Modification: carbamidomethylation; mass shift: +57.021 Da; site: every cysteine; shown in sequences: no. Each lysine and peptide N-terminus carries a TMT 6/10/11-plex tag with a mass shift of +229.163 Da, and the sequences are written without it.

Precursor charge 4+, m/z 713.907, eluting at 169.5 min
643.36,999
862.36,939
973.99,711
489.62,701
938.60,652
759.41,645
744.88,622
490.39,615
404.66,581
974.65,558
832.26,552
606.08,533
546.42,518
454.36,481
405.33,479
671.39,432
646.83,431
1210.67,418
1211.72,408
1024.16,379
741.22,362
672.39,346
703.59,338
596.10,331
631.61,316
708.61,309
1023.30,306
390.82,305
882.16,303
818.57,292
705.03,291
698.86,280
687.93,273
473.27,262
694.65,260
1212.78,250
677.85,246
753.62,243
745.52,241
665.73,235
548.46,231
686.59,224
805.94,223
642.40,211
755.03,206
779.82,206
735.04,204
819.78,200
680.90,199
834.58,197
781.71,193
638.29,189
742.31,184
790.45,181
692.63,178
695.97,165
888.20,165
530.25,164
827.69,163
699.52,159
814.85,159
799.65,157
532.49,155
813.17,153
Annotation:
741.22  y6+
1210.67  y11+
781.71  y14++
832.26  y15++
973.99  y18++
1023.30  y19++
671.39  b4+
404.66  b5++
454.36  b6++
546.42  b8++
596.10  b9++
753.62  b12++
705.03  b18+++
790.45  b5-H2O+
813.17  b13-H2O++
530.25  a3+
742.31  y6+ 13C
Putative peptide: AEQLHVALVTLTHPSGEVWGPLIR (prob. 98%)
Formula: C128[13C]4H211N34[15N]O35
Calculated monoisotopic mass: 2851.5911 Da
Backbone bonds with an ion: 9 of 23
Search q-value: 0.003
Species: Homo sapiens
Neutral mass: 2851.599 Da
Stretches of unproven order: A1-L4, A7-L8, L11-T12, P14-V18, W19-R24

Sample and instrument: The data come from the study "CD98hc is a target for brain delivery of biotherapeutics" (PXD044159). Organism of origin: Homo sapiens. Proteins were proteolysed with trypsin. Instrument: Orbitrap Fusion (fragmentation by CID). MS2 resolution: low (0.5 m/z tolerance).